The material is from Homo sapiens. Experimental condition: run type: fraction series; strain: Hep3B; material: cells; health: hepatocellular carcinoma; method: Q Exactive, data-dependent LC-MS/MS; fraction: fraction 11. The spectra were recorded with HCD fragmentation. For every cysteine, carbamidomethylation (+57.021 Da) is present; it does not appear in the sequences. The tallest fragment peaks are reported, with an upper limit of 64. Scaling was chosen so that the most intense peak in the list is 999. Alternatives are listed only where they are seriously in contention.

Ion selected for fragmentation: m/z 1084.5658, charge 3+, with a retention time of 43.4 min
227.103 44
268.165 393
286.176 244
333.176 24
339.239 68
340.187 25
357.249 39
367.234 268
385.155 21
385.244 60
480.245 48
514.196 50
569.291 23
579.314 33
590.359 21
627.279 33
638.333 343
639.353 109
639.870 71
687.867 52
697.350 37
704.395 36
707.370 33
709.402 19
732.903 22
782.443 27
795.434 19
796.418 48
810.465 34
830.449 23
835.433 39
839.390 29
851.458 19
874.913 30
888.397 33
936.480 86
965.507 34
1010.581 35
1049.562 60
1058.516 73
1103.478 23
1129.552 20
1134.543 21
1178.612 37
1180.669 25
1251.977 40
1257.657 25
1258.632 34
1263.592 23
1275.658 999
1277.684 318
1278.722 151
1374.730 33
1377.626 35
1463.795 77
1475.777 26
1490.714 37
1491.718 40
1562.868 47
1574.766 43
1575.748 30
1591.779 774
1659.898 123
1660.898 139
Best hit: (carb)-GFAPLTSRGSQQYRALTVPELTQQVFDAK
Reliability: 90%
Other contenders: n/a
Molecular formula: C144H227N41O45
Intensity explained: 50%
Protein: Tubulin beta chain (TUBB, P07437)
Residues: 269-297
Order not shown by the fragments: G1-R14, A15-L16, D27-K29
Peak labels: int(ALT-H2O) 268.17; int(ALT) 286.18; y3 333.18; int(PEL) 340.19; int(ALTV) 385.24; y4 480.25; int(PELTQ) 569.29; y5 579.31; y11++ 638.33; y12++ 687.87; int(PELTQQ) 697.35; y6 707.37; y15++ 830.45; y7 835.43; y8 936.48; y9 1049.56; y10 1178.61; y11-H2O 1257.66; y11-NH3 1258.63; y11 1275.66; y12 1374.73; y13 1475.78; y15 1659.90; y15 iso1 1660.90